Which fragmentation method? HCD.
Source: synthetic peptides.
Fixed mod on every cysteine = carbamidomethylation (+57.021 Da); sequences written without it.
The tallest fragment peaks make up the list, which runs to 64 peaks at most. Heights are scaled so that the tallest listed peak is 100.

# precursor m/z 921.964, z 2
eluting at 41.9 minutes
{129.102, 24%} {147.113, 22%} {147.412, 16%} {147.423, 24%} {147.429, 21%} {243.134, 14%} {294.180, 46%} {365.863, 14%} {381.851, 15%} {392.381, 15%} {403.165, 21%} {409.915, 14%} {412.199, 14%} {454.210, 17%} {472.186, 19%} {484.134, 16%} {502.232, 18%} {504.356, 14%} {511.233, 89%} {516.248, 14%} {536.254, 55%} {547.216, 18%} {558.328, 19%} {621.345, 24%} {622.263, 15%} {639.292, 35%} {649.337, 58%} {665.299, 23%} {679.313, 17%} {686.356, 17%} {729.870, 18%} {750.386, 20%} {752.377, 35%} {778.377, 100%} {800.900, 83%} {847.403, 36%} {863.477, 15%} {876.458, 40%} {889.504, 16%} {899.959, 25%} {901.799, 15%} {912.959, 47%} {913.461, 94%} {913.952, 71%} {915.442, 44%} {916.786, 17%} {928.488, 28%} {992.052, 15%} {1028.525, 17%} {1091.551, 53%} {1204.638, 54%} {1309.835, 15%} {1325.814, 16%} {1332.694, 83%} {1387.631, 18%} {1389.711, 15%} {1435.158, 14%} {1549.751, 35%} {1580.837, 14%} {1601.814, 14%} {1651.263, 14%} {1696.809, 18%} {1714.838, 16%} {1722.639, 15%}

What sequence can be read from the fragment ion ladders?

With m/z 921.964 and charge 2+, the precursor has a neutral mass of 1841.913 Da.

For the y series, read from the C-terminus and start from water plus a proton (19.018):
y1 147.113: +128.095 = K
y2 294.180: +147.067 = F
y3 454.210: +160.030 = C(+57.02)
y4 511.233: +57.023 = G
y5 639.292: +128.059 = Q
y6 752.377: +113.085 = L/I
y7 915.442: +163.065 = Y
y8 1028.525: +113.083 = L/I
Last y ion to whole peptide (MH+): 814.40 = an unread stretch

Stepping through the b ions from the N-terminus, beginning from a proton (1.007):
b2 243.134: +242.127 = a gap consistent with E + L/I, or K + N
b 686.356: +443.222 = an unread stretch
b 928.488: +242.132 = a gap consistent with E + L/I, or K + N
b 1091.551: +163.063 = Y
b 1204.638: +113.087 = L/I
b 1332.694: +128.056 = Q
b 1389.711: +57.017 = G
b 1549.751: +160.040 = C(+57.02)
b 1696.809: +147.058 = F
Between the last b ion and the whole peptide (MH+ - H2O): 128.10 = K

Across the two ladders, b 686.356 to the complement of y 1028.525: 129.05 = E

These singly charged ions give only part of the sequence: [242.127][443.222]ELYLQGCFK. Read L as L or I.

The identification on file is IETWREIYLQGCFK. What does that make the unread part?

242.127 Da is IE, whose residues add up to 242.127.
443.222 Da is TWR, whose residues add up to 443.228.
The whole peptide comes to 1841.913 Da, against 1841.913 measured.

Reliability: very high, 99%
Explained peaks: 129.10 is y1-H2O, 147.11 is y1, 243.13 is b2, 294.18 is y2, 454.21 is y3, 511.23 is y4, 622.26 is y5-NH3, 639.29 is y5, 686.36 is b5, 750.39 is y11^2, 752.38 is y6, 800.90 is y12^2, 912.96 is precursor-H2O^2, 913.46 is precursor-NH3^2, 915.44 is y7, 928.49 is b7, 1028.53 is y8, 1091.55 is b8, 1204.64 is b9, 1332.69 is b10, 1389.71 is b11, 1549.75 is b12, 1696.81 is b13